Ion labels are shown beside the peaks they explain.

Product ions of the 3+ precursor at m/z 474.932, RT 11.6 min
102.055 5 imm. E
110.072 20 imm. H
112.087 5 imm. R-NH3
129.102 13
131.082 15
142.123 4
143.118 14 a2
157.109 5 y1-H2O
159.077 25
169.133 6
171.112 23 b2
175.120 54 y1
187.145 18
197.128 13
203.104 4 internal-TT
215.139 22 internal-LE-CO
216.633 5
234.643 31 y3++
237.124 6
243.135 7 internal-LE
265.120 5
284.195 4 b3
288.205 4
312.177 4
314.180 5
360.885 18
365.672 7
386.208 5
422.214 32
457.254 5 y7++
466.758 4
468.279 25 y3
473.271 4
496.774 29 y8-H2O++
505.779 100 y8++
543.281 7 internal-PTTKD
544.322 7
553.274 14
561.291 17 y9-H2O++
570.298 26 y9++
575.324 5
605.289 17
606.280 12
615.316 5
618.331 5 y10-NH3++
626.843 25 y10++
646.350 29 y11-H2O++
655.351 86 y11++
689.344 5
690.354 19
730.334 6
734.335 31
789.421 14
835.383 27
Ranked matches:
1. LGLEPTTKDHRR [0.99]
Explained intensity: 61%
Bonds covered: 7 of 11
From protein: Two-component system response regulator (FRAAL0089, Q0RUG9)
Protein positions: 193-204
Precursor neutral mass: 1421.774 Da
Order taken from the database: T6-D9, H10-R11

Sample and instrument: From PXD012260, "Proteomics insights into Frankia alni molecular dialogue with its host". Species sampled: Frankia alni ACN14a. Conditions of this sample: strain: ACN14a. Cleavage enzyme: trypsin. The mass spectrometer used for acquisition was Q Exactive.